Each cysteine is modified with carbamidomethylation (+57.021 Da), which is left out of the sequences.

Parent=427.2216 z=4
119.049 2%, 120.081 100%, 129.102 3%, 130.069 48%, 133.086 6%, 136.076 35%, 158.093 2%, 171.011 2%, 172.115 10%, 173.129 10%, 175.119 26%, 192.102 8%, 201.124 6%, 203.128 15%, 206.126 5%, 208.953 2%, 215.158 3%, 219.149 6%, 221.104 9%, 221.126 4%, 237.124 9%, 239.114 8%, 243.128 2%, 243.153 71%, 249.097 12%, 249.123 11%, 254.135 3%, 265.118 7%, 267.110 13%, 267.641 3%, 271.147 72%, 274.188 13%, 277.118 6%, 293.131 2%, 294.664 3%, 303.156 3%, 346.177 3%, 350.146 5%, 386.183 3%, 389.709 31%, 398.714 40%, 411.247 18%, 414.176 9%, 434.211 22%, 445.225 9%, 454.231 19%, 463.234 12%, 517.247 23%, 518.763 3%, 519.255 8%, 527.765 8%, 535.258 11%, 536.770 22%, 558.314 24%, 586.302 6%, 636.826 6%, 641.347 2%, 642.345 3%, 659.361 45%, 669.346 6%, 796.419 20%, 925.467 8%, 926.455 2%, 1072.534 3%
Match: [+26.0157]-IMYTVFEHTFHVR
Confidence: 80%
Neutral mass: 1704.857 Da
Identified fragments: 120.081 (imm(F)) | 136.076 (imm(Y)) | 158.093 (y(1)-17) | 173.129 (TV-28 internal) | 175.119 (y(1)) | 201.124 (TV internal) | 206.126 (y(3)(2+)) | 221.104 (HT-18 internal) | 221.126 (TF-28 internal) | 237.124 (YT-28 internal) | 239.114 (HT internal) | 243.153 (a(2)) | 249.097 (EH-18 internal) | 249.123 (TF internal) | 265.118 (YT internal) | 267.110 (EH internal) | 271.147 (b(2)) | 274.188 (y(2)) | 277.118 (FE internal) | 386.183 (HTF internal) | 389.709 (y(6)-18(2+)) | 398.714 (y(6)(2+)) | 411.247 (y(3)) | 414.176 (FEH internal) | 434.211 (b(3)) | 454.231 (y(7)-18(2+)) | 463.234 (y(7)(2+)) | 517.247 (b(4)-18) | 527.765 (y(8)-18(2+)) | 535.258 (b(4)) | 536.770 (y(8)(2+)) | 558.314 (y(4)) | 586.302 (y(9)(2+)) | 636.826 (y(10)(2+)) | 641.347 (y(5)-18) | 659.361 (y(5)) | 796.419 (y(6)) | 925.467 (y(7)) | 1072.534 (y(8))

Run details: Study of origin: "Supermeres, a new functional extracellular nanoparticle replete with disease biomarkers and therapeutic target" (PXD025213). Sample species: Homo sapiens. Peptides were generated by digestion with trypsin. The instrument was Q Exactive Plus, and the fragmentation method was HCD.